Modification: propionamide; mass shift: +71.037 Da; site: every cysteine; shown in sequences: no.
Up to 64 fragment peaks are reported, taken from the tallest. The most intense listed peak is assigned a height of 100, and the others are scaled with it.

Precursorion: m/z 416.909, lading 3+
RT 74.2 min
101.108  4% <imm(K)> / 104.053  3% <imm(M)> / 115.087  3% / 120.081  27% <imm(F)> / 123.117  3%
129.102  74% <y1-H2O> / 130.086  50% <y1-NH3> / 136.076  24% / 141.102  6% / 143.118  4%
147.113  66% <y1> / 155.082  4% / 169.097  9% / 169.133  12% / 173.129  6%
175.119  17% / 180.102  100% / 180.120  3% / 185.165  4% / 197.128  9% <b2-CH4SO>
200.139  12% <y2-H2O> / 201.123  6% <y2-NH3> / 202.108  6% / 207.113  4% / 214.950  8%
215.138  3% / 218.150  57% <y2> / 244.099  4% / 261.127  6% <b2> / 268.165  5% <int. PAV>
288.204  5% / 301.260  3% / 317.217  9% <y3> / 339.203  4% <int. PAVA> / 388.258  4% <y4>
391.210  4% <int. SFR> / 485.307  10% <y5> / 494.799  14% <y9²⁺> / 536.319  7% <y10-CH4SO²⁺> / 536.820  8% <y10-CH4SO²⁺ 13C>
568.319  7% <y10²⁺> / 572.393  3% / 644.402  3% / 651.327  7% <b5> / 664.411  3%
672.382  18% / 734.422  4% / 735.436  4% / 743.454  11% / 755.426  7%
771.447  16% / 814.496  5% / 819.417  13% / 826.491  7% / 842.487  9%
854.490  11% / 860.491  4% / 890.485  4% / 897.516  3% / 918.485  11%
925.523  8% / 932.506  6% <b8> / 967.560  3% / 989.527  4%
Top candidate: LM[Oxidation]SFRLPAVAK
Certainty: secure, 99%
Modifications: oxidation on M2
Elemental formula: C57H97N15O14S
Bonds covered: 8 of 10
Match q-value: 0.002
Order not shown by the fragments: S3-R5

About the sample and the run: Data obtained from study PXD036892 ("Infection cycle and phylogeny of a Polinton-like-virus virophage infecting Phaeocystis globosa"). Experimental condition: method: Q Exactive HF. Proteolysis: trypsin. Which fragmentation method? HCD.